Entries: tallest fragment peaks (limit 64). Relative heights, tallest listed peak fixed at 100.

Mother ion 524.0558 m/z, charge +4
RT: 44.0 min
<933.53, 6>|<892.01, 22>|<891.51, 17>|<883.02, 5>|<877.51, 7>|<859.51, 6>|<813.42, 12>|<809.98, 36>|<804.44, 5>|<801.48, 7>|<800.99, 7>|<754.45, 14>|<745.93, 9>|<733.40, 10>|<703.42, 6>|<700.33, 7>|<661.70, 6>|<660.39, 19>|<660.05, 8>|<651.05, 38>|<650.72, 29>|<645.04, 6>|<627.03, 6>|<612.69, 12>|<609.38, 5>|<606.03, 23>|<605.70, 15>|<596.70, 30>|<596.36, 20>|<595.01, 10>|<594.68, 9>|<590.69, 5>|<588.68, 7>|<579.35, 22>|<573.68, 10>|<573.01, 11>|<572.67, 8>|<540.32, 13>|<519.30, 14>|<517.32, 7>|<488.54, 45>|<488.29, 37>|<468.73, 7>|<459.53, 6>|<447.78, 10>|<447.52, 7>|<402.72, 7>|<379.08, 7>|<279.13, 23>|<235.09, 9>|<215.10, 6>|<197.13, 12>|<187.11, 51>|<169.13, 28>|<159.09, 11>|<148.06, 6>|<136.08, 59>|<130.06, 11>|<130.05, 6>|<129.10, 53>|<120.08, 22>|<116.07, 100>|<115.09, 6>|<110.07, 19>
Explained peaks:
y(1) 116.07
Y immonium 136.08
a(2) 187.11
internal KPVY 488.29
b(14)(2+) 809.98
y(2) 279.13
b(16)(3+) iso1 606.03
F immonium 120.08
b(17)(3+) iso1 660.39
b(16)(3+) 605.70
internal SRFK 519.30
b(14)(3+) 540.32
b(15)(3+) iso1 573.01
b(6) 733.40
b(13)(2+) 745.93
b(15)(3+) 572.67
b(17)(3+) 660.05
b(7)(2+) 402.72
y(16)(3+) 627.03
b(2) 215.10
b(7) 804.44
Best hit: DVSRFKAIKARFAKPVYP (prob. 0.90)
Elemental formula: C99H157N27O23; Theoretical neutral mass: 2092.1946 Da; Precursor mass error: -0.2 ppm; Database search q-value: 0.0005; Source protein: Peroxisomal multifunctional enzyme type 2 (HSD17B4, P51659); Measured neutral mass: 2092.194 Da

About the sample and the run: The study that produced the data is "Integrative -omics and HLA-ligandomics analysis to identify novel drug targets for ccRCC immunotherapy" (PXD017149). Taxonomy: Homo sapiens. The sample: material: tumor tissue; clinical group: clear cell renal cell carcinoma; extract: HLA class II peptides (Tü39 and L243 immunoprecipitation). No protease step here; the peptides were measured undigested. Acquired on LTQ Orbitrap with HCD.